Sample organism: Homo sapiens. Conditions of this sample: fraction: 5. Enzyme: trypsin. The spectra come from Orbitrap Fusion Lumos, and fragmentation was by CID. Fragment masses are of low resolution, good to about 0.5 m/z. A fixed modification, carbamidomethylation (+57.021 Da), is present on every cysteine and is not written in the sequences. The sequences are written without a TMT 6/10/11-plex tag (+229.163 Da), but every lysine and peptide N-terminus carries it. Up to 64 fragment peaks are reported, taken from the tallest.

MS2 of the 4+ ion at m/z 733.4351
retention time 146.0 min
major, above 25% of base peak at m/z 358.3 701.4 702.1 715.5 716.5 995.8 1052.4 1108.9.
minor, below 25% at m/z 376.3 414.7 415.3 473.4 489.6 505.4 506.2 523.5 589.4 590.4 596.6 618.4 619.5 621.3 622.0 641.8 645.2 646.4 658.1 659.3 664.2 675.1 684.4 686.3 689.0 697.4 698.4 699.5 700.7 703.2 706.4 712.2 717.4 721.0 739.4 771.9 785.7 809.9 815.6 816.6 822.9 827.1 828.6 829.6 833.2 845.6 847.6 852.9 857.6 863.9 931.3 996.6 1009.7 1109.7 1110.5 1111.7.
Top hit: LPTKNEFIPTNFEILPLEK
Posterior probability: 0.99
Alternatives: none in contention
Mods: only the fixed ones; Elemental formula: C130[13C]12H227N26[15N]3O36; Calculated monoisotopic mass: 2929.7137 Da; Explained intensity: 57%; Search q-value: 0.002; Taxon: Homo sapiens
Peak assignments: y4 = 715.5, b13^2 = 995.8, b15^2 = 1108.9, b8^2 = 701.4, b14^2 = 1052.4, y4 isotope = 716.5, y1-18 or y4^2 = 358.3, y2 = 505.4, y1 = 376.3, y18^3 = 863.9, b12^2 = 931.3, y3 = 618.4, y4-18 = 697.4, y5 = 828.6